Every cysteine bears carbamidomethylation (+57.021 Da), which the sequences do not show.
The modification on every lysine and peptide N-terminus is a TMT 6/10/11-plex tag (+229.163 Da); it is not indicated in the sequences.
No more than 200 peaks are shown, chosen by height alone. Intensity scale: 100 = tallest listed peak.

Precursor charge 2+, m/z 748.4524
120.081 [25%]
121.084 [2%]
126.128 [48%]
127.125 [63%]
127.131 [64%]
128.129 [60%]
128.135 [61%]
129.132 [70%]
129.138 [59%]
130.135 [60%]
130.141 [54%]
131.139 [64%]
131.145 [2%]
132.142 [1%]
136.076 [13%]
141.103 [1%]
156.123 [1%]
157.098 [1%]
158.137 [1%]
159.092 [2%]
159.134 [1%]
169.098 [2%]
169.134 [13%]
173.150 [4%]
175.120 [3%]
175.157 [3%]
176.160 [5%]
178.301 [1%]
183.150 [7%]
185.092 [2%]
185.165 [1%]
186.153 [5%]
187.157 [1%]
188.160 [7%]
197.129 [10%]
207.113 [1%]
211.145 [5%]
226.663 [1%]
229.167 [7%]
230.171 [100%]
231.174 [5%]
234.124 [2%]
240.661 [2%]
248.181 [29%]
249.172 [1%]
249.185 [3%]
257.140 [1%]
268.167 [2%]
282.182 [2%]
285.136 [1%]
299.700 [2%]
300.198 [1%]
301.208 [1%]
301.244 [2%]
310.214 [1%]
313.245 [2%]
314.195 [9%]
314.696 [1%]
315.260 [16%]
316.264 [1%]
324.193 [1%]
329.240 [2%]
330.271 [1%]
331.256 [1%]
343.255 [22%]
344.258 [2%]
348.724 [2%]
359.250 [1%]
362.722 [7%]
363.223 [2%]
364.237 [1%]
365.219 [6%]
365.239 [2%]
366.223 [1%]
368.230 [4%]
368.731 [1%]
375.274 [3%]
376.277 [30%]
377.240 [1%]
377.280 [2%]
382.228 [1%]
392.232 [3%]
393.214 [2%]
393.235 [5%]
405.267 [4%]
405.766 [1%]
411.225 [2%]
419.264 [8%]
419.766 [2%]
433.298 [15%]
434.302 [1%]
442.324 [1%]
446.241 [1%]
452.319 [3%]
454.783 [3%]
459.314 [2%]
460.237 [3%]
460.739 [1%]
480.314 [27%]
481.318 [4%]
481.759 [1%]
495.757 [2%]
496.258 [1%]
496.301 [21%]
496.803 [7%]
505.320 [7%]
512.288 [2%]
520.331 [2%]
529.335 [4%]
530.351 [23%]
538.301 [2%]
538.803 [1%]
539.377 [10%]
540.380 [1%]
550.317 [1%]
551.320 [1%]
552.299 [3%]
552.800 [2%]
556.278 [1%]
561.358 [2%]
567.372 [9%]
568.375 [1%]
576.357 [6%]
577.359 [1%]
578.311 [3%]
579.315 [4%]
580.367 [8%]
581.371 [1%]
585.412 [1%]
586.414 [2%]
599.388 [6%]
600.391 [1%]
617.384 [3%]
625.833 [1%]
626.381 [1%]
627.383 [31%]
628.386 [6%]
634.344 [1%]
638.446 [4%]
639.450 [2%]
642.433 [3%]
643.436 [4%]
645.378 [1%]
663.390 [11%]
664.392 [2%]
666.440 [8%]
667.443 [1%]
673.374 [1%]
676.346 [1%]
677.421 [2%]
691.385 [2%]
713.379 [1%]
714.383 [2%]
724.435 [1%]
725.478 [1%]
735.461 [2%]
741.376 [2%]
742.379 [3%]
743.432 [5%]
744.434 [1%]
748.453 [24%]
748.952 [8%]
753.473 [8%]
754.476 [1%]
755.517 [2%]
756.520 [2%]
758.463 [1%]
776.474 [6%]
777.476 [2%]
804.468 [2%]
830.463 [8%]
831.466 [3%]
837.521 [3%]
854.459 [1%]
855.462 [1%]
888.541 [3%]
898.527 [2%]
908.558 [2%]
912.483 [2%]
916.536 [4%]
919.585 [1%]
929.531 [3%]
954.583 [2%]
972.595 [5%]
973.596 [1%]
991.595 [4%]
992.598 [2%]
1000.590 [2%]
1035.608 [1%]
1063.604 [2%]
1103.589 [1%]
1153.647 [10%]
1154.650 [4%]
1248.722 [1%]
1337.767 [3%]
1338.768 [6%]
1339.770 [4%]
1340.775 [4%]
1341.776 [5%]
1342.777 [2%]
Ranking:
- LE(-18.01)LVSYFGK - probable, 90%
Chemical formula: C67[13C]8H116N12[15N]2O17
Monoisotopic mass: 1494.8852 Da
Mass error: +3.4 ppm
Cleavages seen: 7 of 8
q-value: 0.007
Protein: 2',3'-cyclic-nucleotide 3'-phosphodiesterase (Cnp, P16330)
Species: Mus musculus
Order not fixed by the main ion series: E2-L3
Annotation:
imm(F): 120.081
imm(F) iso1: 121.084
reporter: 126.128
reporter: 127.125
reporter: 127.131
reporter: 128.129
reporter: 128.135
reporter: 129.132
reporter: 129.138
reporter: 130.135
reporter: 130.141
reporter: 131.139
reporter: 131.145
reporter iso1: 132.142
imm(Y): 136.076
cleaved tag: 230.171
cleaved tag iso1: 231.174
a1: 315.260
a1 iso1: 316.264
internal-E(-18.01)LV: 324.193
b1: 343.255
b1 iso1: 344.258
y1-NH3: 359.250
y1: 376.277
y1 iso1: 377.280
internal-E(-18.01)LVS: 411.225
y2: 433.298
y2 iso1: 434.302
a3: 539.377
a3 iso1: 540.380
b3: 567.372
b3 iso1: 568.375
y3: 580.367
y3 iso1: 581.371
a4: 638.446
a4 iso1: 639.450
b4: 666.440
b4 iso1: 667.443
a5: 725.478
b5-H2O: 735.461
y4: 743.432
y4 iso1: 744.434
precursor++: 748.453
precursor++ iso1: 748.952
b5: 753.473
b5 iso1: 754.476
y5: 830.463
y5 iso1: 831.466
a6: 888.541
b6-H2O: 898.527
b6: 916.536
y6: 929.531
a7: 1035.608
b7: 1063.604
y8: 1153.647
y8 iso1: 1154.650

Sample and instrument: Organism of origin: Mus musculus. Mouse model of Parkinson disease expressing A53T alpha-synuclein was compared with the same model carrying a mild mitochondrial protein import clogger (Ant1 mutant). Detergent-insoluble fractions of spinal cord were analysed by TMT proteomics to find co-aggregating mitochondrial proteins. Sample details: material: spinal cord, Triton X-100 insoluble fraction; extract: 0.5% Triton X-100 insoluble fraction. Peptides were produced with trypsin as the protease. The instrument was Orbitrap Fusion Lumos.